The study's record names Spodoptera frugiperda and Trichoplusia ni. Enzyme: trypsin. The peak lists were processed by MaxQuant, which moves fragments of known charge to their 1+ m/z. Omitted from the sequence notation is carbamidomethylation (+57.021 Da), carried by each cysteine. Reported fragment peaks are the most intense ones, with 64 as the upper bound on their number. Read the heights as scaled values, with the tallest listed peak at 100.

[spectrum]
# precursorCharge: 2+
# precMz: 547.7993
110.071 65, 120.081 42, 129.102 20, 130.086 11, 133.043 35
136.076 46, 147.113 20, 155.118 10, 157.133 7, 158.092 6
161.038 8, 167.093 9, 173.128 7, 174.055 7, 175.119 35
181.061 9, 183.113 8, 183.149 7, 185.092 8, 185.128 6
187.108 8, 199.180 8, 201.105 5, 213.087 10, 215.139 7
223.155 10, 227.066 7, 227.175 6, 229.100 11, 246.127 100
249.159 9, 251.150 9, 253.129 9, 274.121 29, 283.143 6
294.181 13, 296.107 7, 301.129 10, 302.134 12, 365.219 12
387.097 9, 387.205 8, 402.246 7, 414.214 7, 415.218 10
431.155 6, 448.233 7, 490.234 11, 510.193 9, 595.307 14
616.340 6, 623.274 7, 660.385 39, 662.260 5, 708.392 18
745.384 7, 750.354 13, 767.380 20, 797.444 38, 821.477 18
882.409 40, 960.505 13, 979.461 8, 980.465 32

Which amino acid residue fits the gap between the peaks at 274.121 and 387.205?
Gap 113.084: leucine or isoleucine (L/I), residue mass 113.084.

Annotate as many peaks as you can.
a2 at 246.127 | immonium F at 120.081 | a1 at 133.043 | b2 at 274.121 | y1-18 at 129.102 | y1 at 147.113 | y7 at 821.477 | y6 at 708.392 | y5 at 595.307 | y2 at 294.181 | TEA internal at 302.134 | y3 at 365.219 | y1-17 at 130.086 | LTEA internal at 415.218 | b3 at 387.205

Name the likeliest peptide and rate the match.
CLILTEAFK
Chance of being right: 99%

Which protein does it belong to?
DnaJ homolog subfamily C member 13 isoform X1 (LOC118265857, A0A9R0DP39, Spodoptera frugiperda), residues 92 to 100 (not unique: other genes encoding it, 1).